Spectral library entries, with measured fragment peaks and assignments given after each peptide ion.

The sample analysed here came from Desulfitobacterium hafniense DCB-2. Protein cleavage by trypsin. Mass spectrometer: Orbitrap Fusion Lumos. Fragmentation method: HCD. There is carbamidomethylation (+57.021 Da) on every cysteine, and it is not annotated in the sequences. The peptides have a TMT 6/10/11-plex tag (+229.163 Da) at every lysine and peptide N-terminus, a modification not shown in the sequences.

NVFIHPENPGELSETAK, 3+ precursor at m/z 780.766
110.072 387 immonium H
120.081 52 immonium F
155.082 41 internal-PG
178.251 193
199.109 120 internal-PE-CO
212.104 49 internal-NP
227.104 221 internal-PE
230.172 254 intact tag
230.179 34
235.120 50 internal-HP
284.126 196 internal-PGE
296.126 40
313.153 56
316.220 24 a1
317.204 54
341.148 268 internal-PEN
344.216 154 b1
346.153 28
369.215 31
376.278 207 y1
397.210 54 internal-PGEL
398.169 29 internal-ENPG
402.295 33
415.289 109 a2
420.753 157 b5 2+
430.289 154 y2-NH3
443.285 314 b2
447.316 166 y2
501.363 28
504.337 25
519.804 80
529.358 200
533.801 70 b7 2+
548.365 307 y3
562.359 95 a3
576.826 40
590.354 999 b3
590.823 107 b8 2+
600.396 94
618.407 25
624.267 38 internal-PENPGE
659.396 33 y4-H2O
675.443 111 a4
677.408 168 y4
703.439 968 b4
732.384 52 b11 2+
746.428 40 y5-H2O
763.463 32
764.441 333 y5
775.427 31
812.504 148 a5
840.498 438 b5
877.525 231 y6
1006.568 60 y7
1063.590 105 y8
1066.599 28 b7
1080.510 25
1142.629 58 y9-H2O
1160.643 332 y9
1180.637 31 b8
1274.685 58 y10
1296.550 27
1414.708 36
1500.782 33 y12
How sure: 99%